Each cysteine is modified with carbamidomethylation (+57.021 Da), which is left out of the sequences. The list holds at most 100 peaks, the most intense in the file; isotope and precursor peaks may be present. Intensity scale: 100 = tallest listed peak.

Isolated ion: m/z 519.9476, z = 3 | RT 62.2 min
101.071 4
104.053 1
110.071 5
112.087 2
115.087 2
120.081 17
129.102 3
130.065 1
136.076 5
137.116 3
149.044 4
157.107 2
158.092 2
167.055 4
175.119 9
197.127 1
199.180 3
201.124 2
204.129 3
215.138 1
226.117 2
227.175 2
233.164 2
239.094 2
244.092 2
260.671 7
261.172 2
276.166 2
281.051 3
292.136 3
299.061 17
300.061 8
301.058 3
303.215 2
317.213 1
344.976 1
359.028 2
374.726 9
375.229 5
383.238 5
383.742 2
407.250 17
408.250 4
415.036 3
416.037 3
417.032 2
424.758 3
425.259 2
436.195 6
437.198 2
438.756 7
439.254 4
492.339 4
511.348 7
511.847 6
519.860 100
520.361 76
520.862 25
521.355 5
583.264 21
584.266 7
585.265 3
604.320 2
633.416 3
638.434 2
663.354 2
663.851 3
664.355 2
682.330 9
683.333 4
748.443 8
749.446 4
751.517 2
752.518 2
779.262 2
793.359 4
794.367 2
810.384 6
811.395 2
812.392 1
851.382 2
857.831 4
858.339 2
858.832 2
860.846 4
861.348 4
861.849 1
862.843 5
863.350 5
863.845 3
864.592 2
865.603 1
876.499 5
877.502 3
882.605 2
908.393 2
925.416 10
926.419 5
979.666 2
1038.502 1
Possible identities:
#1 RLHLLDQVFCTR (confidence 99%)
Formula: C68H112N22O18S
Explained intensity: 37%
Organism: Homo sapiens
Peak identities:
m/z 175.119: y1
m/z 276.166: y2
m/z 436.195: y3
m/z 583.264: y4
m/z 292.136: y4^2+
m/z 682.330: y5
m/z 810.384: y6
m/z 925.416: y7
m/z 1038.502: y8
m/z 407.250: b3
m/z 204.129: b3^2+
m/z 260.671: b4^2+
m/z 633.416: b5
m/z 317.213: b5^2+
m/z 748.443: b6
m/z 374.726: b6^2+
m/z 876.499: b7
m/z 438.756: b7^2+
m/z 157.107: y1-18
m/z 158.092: y1-17
m/z 793.359: y6-17
m/z 908.393: y7-17
m/z 199.180: internal LL-28
m/z 227.175: internal LL
m/z 244.092: internal DQ
m/z 101.071: immonium Q
m/z 110.071: immonium H
m/z 112.087: immonium R-17
m/z 120.081: immonium F
m/z 261.172: b4^2+ 13C
m/z 375.229: b6^2+ 13C
m/z 408.250: b3 13C
m/z 437.198: y3 13C
m/z 439.254: b7^2+ 13C
m/z 584.266: y4 13C
m/z 585.265: y4 13C2
m/z 683.333: y5 13C
m/z 749.446: b6 13C
m/z 794.367: y6-17 13C
m/z 877.502: b7 13C
m/z 926.419: y7 13C

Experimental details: Sample species: Homo sapiens. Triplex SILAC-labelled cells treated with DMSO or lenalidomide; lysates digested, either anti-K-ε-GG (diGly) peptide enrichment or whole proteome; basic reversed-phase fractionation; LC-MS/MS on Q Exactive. Sample details: extract: whole proteome; method: triplex SILAC (light/medium/heavy), basic reversed-phase fractionation, Q Exactive; silac mix: light lenalidomide 1 uM, medium lenalidomide 10 uM, heavy DMSO; fraction: 06. Protease: trypsin. Acquired with HCD fragmentation.